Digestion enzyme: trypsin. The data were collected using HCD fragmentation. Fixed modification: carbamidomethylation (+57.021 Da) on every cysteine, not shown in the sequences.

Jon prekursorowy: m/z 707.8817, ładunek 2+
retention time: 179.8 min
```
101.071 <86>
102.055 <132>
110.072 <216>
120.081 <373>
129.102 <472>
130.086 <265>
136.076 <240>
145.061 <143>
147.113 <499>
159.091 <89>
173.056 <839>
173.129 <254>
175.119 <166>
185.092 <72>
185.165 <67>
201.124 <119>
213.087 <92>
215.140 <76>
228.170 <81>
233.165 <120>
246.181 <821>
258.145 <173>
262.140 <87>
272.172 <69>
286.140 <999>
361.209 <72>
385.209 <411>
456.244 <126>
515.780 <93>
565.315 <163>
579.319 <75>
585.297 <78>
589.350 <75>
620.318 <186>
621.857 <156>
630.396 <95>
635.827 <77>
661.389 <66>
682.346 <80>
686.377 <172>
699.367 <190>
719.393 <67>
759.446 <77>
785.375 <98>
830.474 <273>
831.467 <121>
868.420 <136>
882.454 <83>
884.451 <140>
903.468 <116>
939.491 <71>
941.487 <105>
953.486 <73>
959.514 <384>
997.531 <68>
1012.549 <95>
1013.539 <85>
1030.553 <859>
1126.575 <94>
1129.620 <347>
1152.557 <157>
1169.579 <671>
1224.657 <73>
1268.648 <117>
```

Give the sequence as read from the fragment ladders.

The 2+ precursor at m/z 707.8817 corresponds to a neutral mass of 1413.749 Da.

y series read C-terminus first; origin at water plus a proton (19.018):
y1 147.113: +128.095 = K
y2 246.181: +99.068 = V
y3 361.209: +115.028 = D
y5 630.396: +269.187 = a mass that would fit L/I + R
y7 830.474: +200.078 = a mass that would fit A + E
y8 959.514: +129.040 = E
y9 1030.553: +71.039 = A
y10 1129.620: +99.067 = V
Remaining mass between the last y ion and MH+: 285.14 = a mass that would fit E + R, or V + W

b ladder from the N-terminus, baseline proton = 1.007:
b(n) 173.056: +172.049 = a mass that would fit D + G
b(n) 286.140: +113.084 = L/I
b(n) 385.209: +99.069 = V
b(n) 456.244: +71.035 = A
b(n) 785.375: +329.131 = unidentified residues
b(n) 1169.579: +384.204 = unidentified residues
b(n) 1268.648: +99.069 = V
Gap from the last b ion to MH+ - H2O: 128.10 = K

That gives <gap 172.049>LVAE<gap 200.078><gap 269.187>DVK; these steps do not settle the rest. L = Leu or Ile.

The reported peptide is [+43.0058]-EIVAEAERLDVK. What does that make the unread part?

[+43.0058]-E weighs 172.048, for the gap of 172.049.
AE weighs 200.080, for the gap of 200.078.
RL weighs 269.185, for the gap of 269.187.
Whole peptide: calculated 1413.746 Da, measured 1413.749.

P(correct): 0.99
Peak identities: 102.055 imm E, 129.102 y(1)-H2O, 130.086 y(1)-NH3, 145.061 a(1), 147.113 y(1), 173.056 b(1), 228.170 y(2)-H2O, 246.181 y(2), 258.145 a(2), 286.140 b(2), 361.209 y(3), 385.209 b(3), 456.244 b(4), 515.780 y(9)++, 565.315 y(10)++, 621.857 y(11)++, 630.396 y(5), 699.367 p-NH3++, 785.375 b(7), 830.474 y(7), 959.514 y(8), 1012.549 y(9)-H2O, 1030.553 y(9), 1129.620 y(10), 1152.557 b(10)-NH3, 1169.579 b(10), 1268.648 b(11)